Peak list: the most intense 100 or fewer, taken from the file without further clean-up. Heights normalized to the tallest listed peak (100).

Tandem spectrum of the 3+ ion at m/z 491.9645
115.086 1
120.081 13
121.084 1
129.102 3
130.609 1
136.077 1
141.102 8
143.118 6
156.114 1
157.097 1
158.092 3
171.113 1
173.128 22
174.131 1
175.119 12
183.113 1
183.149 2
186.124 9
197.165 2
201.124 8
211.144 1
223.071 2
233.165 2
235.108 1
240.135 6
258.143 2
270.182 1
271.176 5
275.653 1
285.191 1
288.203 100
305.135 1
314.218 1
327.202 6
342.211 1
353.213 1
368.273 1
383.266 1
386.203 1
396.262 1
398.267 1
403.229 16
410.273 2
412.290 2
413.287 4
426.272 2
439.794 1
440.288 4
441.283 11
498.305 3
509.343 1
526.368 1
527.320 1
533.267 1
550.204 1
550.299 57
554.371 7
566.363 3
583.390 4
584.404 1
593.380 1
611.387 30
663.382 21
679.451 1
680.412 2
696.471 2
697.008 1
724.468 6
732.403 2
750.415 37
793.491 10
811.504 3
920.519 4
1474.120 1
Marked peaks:
m/z 175.12: y1 +R
m/z 288.20: y2 +L
m/z 403.23: y3 +D
m/z 550.30: y4 +F
m/z 275.65: y4^2+
m/z 663.38: y5 +L
m/z 750.42: y6 +S
m/z 920.52: y8 +GL
m/z 186.12: b1 +[+57.0215]-K
m/z 285.19: b2 +V
m/z 342.21: b3 +G
m/z 441.28: b4 +V
m/z 554.37: b5 +I
m/z 611.39: b6 +G
m/z 724.47: b7 +L
m/z 811.50: b8 +S
m/z 158.09: y1-NH3
m/z 271.18: y2-NH3
m/z 386.20: y3-NH3
m/z 533.27: y4-NH3
m/z 732.40: y6-H2O
m/z 593.38: b6-H2O
m/z 793.49: b8-H2O
m/z 314.22: a3
m/z 413.29: a4
m/z 526.37: a5
m/z 583.39: a6
m/z 129.10: VG-CO internal
m/z 143.12: IG-CO internal
m/z 157.10: VG internal
m/z 171.11: IG internal
m/z 173.13: LS-CO internal
m/z 183.11: LS-H2O internal
m/z 201.12: LS internal
m/z 240.14: GLS-H2O internal
m/z 258.14: GLS internal
m/z 270.18: GVI internal
m/z 327.20: GVIG internal
m/z 383.27: VIGL internal
m/z 120.08: immonium F
m/z 121.08: immonium F isotope
m/z 174.13: LS-CO internal isotope
Possible sequences:
1. [+57.0215]-KVGVIGLSLFDLR | 65%
2. K[+57.0215]VGVIGLSLFDLR | 20%
Species: Verticillium dahliae
Observed mass: 1472.872 Da

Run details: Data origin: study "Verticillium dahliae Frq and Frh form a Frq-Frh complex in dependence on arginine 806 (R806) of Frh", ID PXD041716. Source organism: Verticillium dahliae JR2. Conditions of this sample: strain: JR2; material: mycelium; medium: simulated xylem medium; time: 2 days; extract: GFP pull-down eluate. The proteins were cleaved with trypsin. Note that the instrument was Q Exactive HF. Multiply charged fragments may be listed at their singly charged m/z, since the data were charge-deconvoluted.